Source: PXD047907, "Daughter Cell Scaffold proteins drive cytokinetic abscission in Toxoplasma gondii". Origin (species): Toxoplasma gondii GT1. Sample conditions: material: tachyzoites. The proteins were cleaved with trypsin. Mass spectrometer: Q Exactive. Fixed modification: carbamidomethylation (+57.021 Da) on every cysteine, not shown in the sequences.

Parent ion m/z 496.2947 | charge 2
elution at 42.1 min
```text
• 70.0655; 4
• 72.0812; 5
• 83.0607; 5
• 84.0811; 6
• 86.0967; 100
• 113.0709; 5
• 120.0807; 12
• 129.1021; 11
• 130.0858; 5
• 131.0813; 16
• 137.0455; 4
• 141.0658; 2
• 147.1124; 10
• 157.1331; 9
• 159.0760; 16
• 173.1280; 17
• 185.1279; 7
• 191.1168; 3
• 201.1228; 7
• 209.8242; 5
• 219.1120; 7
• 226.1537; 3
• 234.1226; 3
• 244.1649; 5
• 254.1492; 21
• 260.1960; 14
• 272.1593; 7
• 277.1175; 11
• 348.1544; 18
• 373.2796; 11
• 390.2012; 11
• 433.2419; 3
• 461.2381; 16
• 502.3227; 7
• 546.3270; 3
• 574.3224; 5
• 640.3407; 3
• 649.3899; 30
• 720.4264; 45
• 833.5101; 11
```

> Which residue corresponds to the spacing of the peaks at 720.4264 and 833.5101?
Taking the difference yields 113.0837, in agreement with leucine or isoleucine (L/I), residue mass 113.0841.

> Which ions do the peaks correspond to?
ion	m/z
y1 +K	147.1124
y2 +L	260.1960
y3 +I	373.2796
y4 +E	502.3227
y5 +F	649.3899
y6 +A	720.4264
y7 +L	833.5101
b2 +AS	159.0760
b3 +L	272.1593
y1-H2O	129.1021
y1-NH3	130.0858
b2-H2O	141.0658
b3-H2O	254.1492
a2	131.0813
a3	244.1649
internal LA-CO	157.1331
internal SL-CO	173.1280
internal LA	185.1279
internal AF-CO	191.1168
internal SL	201.1228
internal AF	219.1120
internal FE	277.1175
internal AFE	348.1544
internal FEI	390.2012
internal LAFE	461.2381
Imm-K-NH3	84.0811
Imm-L/I	86.0967
Imm-F	120.0807

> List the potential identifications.
ASLAFEILK (0.99)

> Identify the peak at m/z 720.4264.
mz=720.4264; ion=y6; description=the last 6 residues (AFEILK), charge 1+

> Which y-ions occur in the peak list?
y1, y2, y3, y4, y5, y6 and y7.